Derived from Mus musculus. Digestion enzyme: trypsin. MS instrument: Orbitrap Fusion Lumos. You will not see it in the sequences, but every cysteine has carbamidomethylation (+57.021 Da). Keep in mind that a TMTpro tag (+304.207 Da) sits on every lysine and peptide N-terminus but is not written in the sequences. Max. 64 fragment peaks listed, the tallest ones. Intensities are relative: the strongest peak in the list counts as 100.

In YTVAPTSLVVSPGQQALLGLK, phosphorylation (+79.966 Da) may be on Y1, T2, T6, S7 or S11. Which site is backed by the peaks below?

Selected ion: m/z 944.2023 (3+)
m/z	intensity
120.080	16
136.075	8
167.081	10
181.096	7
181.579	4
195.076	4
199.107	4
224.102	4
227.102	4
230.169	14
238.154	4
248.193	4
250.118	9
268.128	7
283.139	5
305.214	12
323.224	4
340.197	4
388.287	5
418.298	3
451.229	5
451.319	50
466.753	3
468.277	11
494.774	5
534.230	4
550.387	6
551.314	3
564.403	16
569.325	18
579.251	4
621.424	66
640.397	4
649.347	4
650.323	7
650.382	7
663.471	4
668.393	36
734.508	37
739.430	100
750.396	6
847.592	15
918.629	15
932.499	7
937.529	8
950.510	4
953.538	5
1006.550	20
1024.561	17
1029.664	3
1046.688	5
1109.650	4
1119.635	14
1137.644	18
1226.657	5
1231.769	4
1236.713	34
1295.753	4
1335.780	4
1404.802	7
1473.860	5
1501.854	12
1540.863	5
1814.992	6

Looking at b7 at 1024.561, b8 at 1137.644 and b9 at 1236.713, the match is with S11, not with S7. A fit to b7 at 1024.561, b8 at 1137.644 and b9 at 1236.713 is obtained with S11 and not with T6. Placement on S11 fits b3 at 668.393, b4 at 739.430 and b9 at 1236.713; placement on T2 does not. Modification site S11, peptide YTVAPTSLVVS[Phospho]PGQQALLGLK.

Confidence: high
Fragment ions: y1 at 451.319, y2 at 564.403, y3 at 621.424, y4 at 734.508, y5 at 847.592, y6 at 918.629, y7 at 1046.688, y9 at 1231.769, b1 at 468.277, b2 at 569.325, b3 at 668.393, b4 at 739.430, b6 at 937.529, b7 at 1024.561, b8 at 1137.644, b9 at 1236.713, b10 at 1335.780, y7-17 at 1029.664, b2-18 at 551.314, b3-18 at 650.382, b7-18 at 1006.550, b8-18 at 1119.635, b11-98 at 1404.802, b12-98 at 1501.854, b15-98 at 1814.992, a3 at 640.397, a8 at 1109.650, internal-PT-18 at 181.096, internal-PT at 199.107, internal-PGQ at 283.139, imm. Y at 136.075, intact tag at 305.214